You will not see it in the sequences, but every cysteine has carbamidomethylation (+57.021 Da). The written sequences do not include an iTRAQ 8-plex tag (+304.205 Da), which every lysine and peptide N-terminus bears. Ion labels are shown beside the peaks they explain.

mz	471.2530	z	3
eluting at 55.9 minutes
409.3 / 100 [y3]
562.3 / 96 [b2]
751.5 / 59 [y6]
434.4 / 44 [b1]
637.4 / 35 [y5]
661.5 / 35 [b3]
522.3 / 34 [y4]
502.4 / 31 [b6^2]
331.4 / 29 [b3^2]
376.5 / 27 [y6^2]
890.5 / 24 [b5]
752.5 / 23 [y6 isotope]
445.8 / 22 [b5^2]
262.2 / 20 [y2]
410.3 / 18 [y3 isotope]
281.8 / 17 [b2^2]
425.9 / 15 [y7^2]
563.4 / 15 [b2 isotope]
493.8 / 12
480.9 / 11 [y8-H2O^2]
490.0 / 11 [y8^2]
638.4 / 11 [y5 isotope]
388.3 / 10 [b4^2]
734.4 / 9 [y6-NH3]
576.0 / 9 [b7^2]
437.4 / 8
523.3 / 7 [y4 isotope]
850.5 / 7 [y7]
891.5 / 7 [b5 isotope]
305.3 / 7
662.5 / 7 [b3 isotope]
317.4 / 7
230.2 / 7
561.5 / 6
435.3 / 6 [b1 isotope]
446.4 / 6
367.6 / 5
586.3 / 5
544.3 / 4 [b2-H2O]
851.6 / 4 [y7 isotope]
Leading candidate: EQVNDLFSR
Match probability: 99%
Competing matches: none
Modified residues: only the fixed ones
Chemical formula: C54[13C]7H98N17[15N]O20
Theoretical neutral mass: 1410.7410 Da
Error: -2.7 ppm
Matched intensity: 92%
Cleavages seen: 7 of 8
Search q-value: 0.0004

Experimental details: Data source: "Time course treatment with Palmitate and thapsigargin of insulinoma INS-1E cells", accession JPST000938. Sample origin: Rattus rattus. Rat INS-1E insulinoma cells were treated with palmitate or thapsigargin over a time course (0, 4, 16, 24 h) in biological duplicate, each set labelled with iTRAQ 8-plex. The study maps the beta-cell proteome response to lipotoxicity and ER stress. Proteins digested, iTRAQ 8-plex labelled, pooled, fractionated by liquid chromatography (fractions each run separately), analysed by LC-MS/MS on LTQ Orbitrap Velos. Recorded for this sample: material: INS-1E insulinoma cells; strain: INS-1E. Proteins were proteolysed with trypsin. Which instrument and fragmentation? LTQ Orbitrap Velos and CID. Expect fragment mass errors of up to 0.5 m/z.